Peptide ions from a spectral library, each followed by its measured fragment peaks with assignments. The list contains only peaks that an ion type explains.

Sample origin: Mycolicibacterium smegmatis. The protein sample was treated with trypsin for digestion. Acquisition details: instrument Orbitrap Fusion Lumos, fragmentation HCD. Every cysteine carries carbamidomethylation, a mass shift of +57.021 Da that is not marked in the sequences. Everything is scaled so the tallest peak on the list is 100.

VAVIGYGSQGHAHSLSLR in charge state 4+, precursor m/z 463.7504
171.11; 44 b2+
175.12; 16 y1+
375.23; 19 y3+
575.35; 28 y5+
596.81; 35 y11++
616.81; 18 y12-NH3++
625.32; 94 y12++
735.36; 100 y14++
791.91; 22 y15++
977.52; 19 y9+
Assignment confidence: very high, 99%

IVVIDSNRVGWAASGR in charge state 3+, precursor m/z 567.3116
175.12; 2 y1+
185.16; 34 a2+
213.16; 21 b2+
312.23; 4 b3+
319.17; 2 y3+
390.21; 2 y4+
580.80; 23 y11++
638.31; 31 y12++
694.85; 36 y13++
744.39; 100 y14++
793.92; 11 y15++
Assignment confidence: very high, 99%